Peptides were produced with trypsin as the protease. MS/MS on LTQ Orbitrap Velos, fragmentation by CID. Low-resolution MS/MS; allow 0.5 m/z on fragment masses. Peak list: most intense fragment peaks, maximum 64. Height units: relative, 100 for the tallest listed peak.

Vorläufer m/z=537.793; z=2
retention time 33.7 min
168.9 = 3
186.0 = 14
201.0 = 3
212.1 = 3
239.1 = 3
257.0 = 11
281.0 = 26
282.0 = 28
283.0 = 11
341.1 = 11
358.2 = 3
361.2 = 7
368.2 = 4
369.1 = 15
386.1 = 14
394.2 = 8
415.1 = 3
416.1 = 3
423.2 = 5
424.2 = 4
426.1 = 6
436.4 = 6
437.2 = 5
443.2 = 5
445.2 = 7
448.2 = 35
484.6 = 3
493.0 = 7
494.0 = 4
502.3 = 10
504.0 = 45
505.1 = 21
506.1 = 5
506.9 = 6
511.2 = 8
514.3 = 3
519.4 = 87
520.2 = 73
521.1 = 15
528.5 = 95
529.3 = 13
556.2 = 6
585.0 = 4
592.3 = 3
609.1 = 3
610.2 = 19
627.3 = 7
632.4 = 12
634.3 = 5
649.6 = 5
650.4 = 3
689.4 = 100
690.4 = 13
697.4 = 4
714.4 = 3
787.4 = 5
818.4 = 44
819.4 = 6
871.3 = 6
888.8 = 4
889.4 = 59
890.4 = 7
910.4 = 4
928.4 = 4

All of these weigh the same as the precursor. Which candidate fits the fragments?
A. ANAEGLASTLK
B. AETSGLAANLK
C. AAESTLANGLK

A: ANAEGLASTLK.

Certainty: very high, 99%
Matched peaks: {"b2-NH3": 168.9, "b2": 186.0, "b3-H2O": 239.1, "b3": 257.0, "a4": 358.2, "y3": 361.2, "b4-H2O": 368.2, "b4-NH3": 369.1, "b4": 386.1, "a5": 415.1, "b5-NH3": 426.1, "b5": 443.2, "y9(2+)": 445.2, "y4": 448.2, "y5-NH3 or y10(2+)": 502.3, "y5": 519.4, "precursor-H2O(2+)": 528.5, "b6": 556.2, "b7-NH3": 610.2, "b7": 627.3, "y6": 632.4, "y7": 689.4, "y7+i": 690.4, "b8": 714.4, "a9": 787.4, "y8": 818.4, "y8+i": 819.4, "y9": 889.4, "y9+i": 890.4, "b10-H2O": 910.4, "b10": 928.4}